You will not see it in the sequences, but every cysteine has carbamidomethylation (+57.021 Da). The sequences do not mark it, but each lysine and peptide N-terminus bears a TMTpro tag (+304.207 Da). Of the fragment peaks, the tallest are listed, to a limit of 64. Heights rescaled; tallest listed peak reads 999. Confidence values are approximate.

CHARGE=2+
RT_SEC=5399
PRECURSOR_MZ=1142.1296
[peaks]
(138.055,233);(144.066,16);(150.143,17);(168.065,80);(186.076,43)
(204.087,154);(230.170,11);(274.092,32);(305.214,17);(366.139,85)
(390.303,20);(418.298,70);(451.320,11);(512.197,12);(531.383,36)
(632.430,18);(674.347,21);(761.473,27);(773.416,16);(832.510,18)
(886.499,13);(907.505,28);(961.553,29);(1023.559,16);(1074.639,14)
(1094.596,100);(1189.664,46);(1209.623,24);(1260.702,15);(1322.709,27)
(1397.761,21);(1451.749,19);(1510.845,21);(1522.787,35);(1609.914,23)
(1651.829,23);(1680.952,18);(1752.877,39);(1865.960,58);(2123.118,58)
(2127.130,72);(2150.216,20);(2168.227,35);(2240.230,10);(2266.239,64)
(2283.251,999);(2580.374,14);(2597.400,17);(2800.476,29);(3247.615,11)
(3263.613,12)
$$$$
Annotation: 305.214 -> tag ion, 390.303 -> a1, 418.298 -> b1, 531.383 -> b2, 632.430 -> b3, 674.347 -> y6, 761.473 -> b4, 773.416 -> y7, 832.510 -> b5, 886.499 -> y8, 961.553 -> b6, 1023.559 -> y9, 1074.639 -> b7, 1094.596 -> y10, 1189.664 -> b8, 1209.623 -> y11, 1260.702 -> b9, 1322.709 -> y12, 1397.761 -> b10, 1451.749 -> y13, 1510.845 -> b11, 1522.787 -> y14, 1609.914 -> b12, 1651.829 -> y15, 1680.952 -> b13, 1752.877 -> y16, 1865.960 -> y17, 2150.216 -> b17, 2283.251 -> p
Best hit: ILTEAEIDAHLVALAERD (confidence 0.99)
PTMs: only the fixed ones; Molecular formula: C94[13C]7H168N24[15N]2O33; Theoretical neutral mass: 2282.2443 Da; Precursor error: +0.2 ppm; Residues whose order the peaks leave open: L14-R17

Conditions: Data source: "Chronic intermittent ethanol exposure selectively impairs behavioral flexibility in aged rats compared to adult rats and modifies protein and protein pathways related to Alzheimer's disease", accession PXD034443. Sample source (organism): Rattus norvegicus. The sample: material: hippocampus; time: aged (70 weeks old at start); tmt mix: ethanol gavage and water gavage rats; fraction: 20. The enzyme used for digestion was trypsin. The peptides were measured on Q Exactive HF.